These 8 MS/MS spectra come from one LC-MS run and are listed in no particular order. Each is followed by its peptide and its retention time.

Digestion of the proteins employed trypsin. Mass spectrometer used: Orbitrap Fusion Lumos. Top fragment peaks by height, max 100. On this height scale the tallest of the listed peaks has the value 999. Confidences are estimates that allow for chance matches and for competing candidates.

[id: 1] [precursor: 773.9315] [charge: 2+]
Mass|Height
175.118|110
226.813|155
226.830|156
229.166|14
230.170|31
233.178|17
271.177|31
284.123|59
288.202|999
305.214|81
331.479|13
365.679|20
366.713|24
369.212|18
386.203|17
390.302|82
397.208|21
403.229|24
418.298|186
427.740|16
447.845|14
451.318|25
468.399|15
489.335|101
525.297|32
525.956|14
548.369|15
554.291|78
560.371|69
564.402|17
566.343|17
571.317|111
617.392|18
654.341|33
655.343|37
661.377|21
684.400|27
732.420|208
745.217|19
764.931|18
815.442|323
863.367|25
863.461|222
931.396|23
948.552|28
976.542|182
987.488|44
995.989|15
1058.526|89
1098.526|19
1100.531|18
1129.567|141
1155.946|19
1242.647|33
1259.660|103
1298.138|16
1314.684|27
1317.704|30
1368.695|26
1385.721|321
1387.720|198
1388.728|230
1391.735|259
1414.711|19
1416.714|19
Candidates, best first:
- (+304.21)-LAAGDMIPADLR (confidence 99%)
Fragment annotation: 175.118 y1, 271.177 y2-NH3, 284.123 internal PAD, 288.202 y2, 305.214 cleaved tag, 386.203 y3-NH3, 390.302 a1, 397.208 internal IPAD, 403.229 y3, 418.298 b1, 489.335 b2, 554.291 y5-NH3, 560.371 b3, 571.317 y5, 617.392 b4, 684.400 y6, 732.420 b5, 764.931 parent-H2O 2+, 815.442 y7, 863.461 b6, 948.552 a7, 976.542 b7, 987.488 y9, 1058.526 y10, 1129.567 y11, 1259.660 b10
Retention time: 76.2 min

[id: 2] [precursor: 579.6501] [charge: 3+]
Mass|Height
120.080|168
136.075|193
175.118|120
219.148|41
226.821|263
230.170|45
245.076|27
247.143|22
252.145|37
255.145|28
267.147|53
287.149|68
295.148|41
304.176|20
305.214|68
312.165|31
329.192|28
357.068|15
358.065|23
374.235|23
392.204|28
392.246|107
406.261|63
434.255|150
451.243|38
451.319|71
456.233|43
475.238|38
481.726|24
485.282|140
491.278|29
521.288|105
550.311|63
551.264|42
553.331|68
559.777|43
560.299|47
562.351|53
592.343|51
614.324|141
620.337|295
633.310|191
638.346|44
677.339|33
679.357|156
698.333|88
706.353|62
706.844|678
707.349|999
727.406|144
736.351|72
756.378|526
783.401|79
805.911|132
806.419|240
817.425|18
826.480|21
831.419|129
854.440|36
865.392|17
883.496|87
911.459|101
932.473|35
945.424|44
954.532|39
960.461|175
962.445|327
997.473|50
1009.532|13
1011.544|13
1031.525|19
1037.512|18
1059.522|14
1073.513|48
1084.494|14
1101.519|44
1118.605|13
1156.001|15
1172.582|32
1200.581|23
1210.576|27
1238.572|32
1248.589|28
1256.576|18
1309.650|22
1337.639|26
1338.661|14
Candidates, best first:
- (+304.21)-SPMYAGVIEGVGPR (confidence 99%)
Fragment annotation: 136.075 imm. Y, 175.118 y1, 255.145 y2-NH3, 305.214 cleaved tag, 312.165 y3-NH3, 329.192 y3, 392.246 b1, 485.282 y5, 592.343 a3, 614.324 y6, 620.337 b3, 727.406 y7, 783.401 b4, 826.480 y8, 854.440 b5, 883.496 y9, 911.459 b6, 954.532 y10
Apparently also in the isolation window: (+304.21)-ESGEVVFFRPEFNYHR, 4+, precursor 580.05. Ions: 475.238 y3, 521.288 b2, 707.349 b4, 736.351 y5, 806.419 b5, 865.392 y6, 962.445 y7
Retention time: 69.7 min

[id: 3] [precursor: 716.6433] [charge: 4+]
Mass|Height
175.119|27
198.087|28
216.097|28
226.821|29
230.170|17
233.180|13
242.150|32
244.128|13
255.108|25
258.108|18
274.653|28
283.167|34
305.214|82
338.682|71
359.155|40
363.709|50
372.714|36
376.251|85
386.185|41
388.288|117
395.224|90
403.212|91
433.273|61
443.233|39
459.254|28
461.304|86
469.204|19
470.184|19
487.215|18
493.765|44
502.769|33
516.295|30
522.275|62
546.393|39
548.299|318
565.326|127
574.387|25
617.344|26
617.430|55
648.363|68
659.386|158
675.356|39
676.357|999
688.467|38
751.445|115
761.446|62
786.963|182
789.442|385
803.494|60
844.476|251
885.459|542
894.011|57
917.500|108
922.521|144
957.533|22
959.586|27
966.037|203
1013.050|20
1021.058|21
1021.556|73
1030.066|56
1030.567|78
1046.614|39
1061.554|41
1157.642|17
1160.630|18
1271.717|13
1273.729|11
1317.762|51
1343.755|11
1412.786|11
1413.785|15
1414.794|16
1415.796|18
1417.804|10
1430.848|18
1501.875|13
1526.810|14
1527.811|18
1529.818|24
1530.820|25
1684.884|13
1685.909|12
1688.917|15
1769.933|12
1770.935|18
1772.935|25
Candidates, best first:
- (+304.21)-AGDQIQSGVDAAIK(+304.21)P(+15.99)GNTLPMR (confidence 98%)
Fragment annotation: 175.119 y1, 244.128 internal SGV, 258.108 internal DAA, 305.214 cleaved tag, 359.155 internal SGVD, 376.251 b1, 386.185 y3-NH3, 403.212 y3, 433.273 b2, 443.233 internal TLPM, 516.295 y4, 548.299 b3, 617.344 y5, 617.430 internal AIK(+304.21), 648.363 a4, 676.357 b4, 688.467 internal AAIK(+304.21), 761.446 a5, 789.442 b5, 917.500 b6, 1030.066 b15-NH3 2+, 1030.567 b15-NH3 2+ isotope, 1061.554 b8, 1160.630 b9, 1530.820 b13
Retention time: 67.8 min

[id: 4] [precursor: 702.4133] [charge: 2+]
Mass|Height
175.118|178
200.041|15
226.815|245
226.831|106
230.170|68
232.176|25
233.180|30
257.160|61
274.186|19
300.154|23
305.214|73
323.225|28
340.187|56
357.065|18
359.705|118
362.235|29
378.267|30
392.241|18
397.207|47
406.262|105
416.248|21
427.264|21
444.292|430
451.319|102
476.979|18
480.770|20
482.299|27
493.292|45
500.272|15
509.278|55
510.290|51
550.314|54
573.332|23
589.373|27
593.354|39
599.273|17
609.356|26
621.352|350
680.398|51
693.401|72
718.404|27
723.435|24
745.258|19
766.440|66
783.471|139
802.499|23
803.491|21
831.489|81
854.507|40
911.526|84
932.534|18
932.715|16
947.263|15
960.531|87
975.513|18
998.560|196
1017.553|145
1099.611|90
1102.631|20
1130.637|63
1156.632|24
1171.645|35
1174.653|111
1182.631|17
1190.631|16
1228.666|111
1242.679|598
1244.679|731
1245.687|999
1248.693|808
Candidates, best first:
- (+304.21)-TSGAPLEGLVR (confidence 99%)
Fragment annotation: 175.118 y1, 257.160 y2-NH3, 274.186 y2, 300.154 internal LEG, 305.214 cleaved tag, 340.187 internal PLE, 378.267 a1, 392.241 y7 2+, 397.207 internal PLEG, 406.262 b1, 427.264 y4-NH3, 444.292 y4, 493.292 b2, 510.290 internal PLEGL, 550.314 b3, 573.332 y5, 593.354 a4, 609.356 internal PLEGLV, 621.352 b4, 693.401 parent-H2O 2+, 718.404 b5, 766.440 y7-NH3, 783.471 y7, 803.491 a6, 831.489 b6, 854.507 y8, 911.526 y9, 932.534 a7, 960.531 b7, 998.560 y10, 1017.553 b8, 1130.637 b9
Retention time: 64.4 min

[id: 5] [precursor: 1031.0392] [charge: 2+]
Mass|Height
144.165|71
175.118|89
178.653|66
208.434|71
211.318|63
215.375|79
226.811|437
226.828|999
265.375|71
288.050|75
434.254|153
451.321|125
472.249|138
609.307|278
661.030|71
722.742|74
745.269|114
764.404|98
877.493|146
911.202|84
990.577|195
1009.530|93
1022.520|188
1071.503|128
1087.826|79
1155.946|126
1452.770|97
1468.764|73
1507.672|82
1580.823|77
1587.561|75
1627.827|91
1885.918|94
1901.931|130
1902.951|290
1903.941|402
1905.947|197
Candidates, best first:
- (+304.21)-EGATTLLWFEHPAER (confidence 99%)
Fragment annotation: 175.118 y1, 434.254 b1, 472.249 y4, 609.307 y5, 764.404 b5, 877.493 b6, 990.577 b7, 1022.520 parent-NH3 2+, 1071.503 y8, 1452.770 b10, 1627.827 y14
Retention time: 78.5 min

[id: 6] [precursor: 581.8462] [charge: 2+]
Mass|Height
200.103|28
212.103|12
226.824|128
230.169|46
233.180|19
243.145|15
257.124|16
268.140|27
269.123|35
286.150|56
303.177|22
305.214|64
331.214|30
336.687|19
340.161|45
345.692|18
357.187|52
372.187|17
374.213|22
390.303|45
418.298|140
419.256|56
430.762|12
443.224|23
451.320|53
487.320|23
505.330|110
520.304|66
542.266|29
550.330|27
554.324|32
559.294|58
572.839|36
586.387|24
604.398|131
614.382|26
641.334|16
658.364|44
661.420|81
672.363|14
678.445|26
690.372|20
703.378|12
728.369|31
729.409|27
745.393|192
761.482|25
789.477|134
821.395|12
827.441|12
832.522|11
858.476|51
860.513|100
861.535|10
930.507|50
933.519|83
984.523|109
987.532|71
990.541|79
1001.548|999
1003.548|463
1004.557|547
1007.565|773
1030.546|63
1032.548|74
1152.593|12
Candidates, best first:
- (+304.21)-LSVGQAQR (confidence 99%)
Fragment annotation: 257.124 internal GQA, 286.150 y2-NH3, 303.177 y2, 305.214 cleaved tag, 357.187 y3-NH3, 372.187 internal SVGQ, 374.213 y3, 390.303 a1, 418.298 b1, 487.320 b2-H2O, 505.330 b2, 542.266 y5-NH3, 559.294 y5, 572.839 parent-H2O 2+, 586.387 b3-H2O, 604.398 b3, 641.334 y6-NH3, 658.364 y6, 661.420 b4, 728.369 y7-NH3, 745.393 y7, 761.482 a5, 789.477 b5, 832.522 a6, 860.513 b6
Retention time: 41.9 min

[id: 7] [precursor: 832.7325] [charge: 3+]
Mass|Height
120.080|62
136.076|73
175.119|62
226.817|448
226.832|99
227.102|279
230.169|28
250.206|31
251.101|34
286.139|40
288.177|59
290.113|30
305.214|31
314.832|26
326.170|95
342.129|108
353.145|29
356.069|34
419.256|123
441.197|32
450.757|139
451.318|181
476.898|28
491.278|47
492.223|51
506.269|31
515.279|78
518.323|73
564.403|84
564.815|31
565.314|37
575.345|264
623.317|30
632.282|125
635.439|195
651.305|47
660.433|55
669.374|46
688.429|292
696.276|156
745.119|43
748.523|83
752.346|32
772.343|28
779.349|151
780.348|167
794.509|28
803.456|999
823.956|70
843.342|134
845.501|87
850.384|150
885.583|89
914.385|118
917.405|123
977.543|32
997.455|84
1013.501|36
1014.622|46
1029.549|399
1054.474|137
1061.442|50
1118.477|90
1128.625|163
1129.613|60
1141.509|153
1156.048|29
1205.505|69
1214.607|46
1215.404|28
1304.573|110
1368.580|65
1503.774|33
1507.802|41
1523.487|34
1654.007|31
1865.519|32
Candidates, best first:
- (+304.21)-NVGIDPEVYSGFAFGM(+15.99)GMER (confidence 95%)
Fragment annotation: 120.080 imm. F, 136.076 imm. Y, 175.119 y1, 227.102 internal PE, 251.101 internal YS, 286.139 internal GID, 305.214 cleaved tag, 326.170 internal IDP, 342.129 internal DPE, 419.256 b1, 441.197 internal DPEV, 492.223 y4, 518.323 b2, 575.345 b3, 632.282 y6-CH4SO, 660.433 a4, 688.429 b4, 696.276 y6, 779.349 y7-CH4SO, 803.456 b5, 843.342 y7, 850.384 y8-CH4SO, 914.385 y8, 997.455 y9-CH4SO, 1029.549 b7, 1054.474 y10-CH4SO, 1061.442 y9, 1118.477 y10, 1128.625 b8, 1141.509 y11-CH4SO, 1205.505 y11, 1304.573 y12-CH4SO, 1368.580 y12
Retention time: 84.2 min

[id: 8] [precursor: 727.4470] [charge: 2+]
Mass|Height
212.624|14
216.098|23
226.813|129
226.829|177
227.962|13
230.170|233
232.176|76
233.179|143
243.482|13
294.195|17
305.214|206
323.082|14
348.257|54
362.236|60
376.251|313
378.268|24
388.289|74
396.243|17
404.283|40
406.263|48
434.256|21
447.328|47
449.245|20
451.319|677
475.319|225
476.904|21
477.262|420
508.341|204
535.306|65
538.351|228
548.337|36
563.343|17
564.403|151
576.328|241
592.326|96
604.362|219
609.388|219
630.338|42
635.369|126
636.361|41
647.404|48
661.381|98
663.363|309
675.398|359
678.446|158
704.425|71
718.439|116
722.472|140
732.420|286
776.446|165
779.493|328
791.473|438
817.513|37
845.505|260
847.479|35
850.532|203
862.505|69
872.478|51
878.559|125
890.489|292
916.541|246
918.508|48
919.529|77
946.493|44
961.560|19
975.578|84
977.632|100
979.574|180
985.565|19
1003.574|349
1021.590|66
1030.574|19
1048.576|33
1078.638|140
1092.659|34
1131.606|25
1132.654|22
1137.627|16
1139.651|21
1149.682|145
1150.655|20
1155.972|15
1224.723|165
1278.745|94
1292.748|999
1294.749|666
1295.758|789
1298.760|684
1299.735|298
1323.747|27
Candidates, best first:
- (+304.21)-AVEGALASK(+304.21) (confidence 99%)
Fragment annotation: 305.214 cleaved tag, 348.257 a1, 376.251 b1, 447.328 a2, 451.319 y1, 475.319 b2, 538.351 y2, 604.362 b3, 609.388 y3, 661.381 b4, 704.425 a5, 718.439 parent-H2O 2+, 722.472 y4, 732.420 b5, 817.513 a6, 845.505 b6, 850.532 y6, 916.541 b7, 961.560 y7-H2O, 975.578 a8, 979.574 y7, 985.565 b8-H2O, 1003.574 b8, 1078.638 y8
Apparently also in the isolation window: (+304.21)-TEGAPWGK(+304.21), 2+, precursor 727.42. Ions: 508.341 y2, 535.306 b2, 592.326 b3, 663.363 b4, 791.473 y4, 862.505 y5, 919.529 y6, 946.493 b6, 1048.576 y7
Retention time: 55.7 min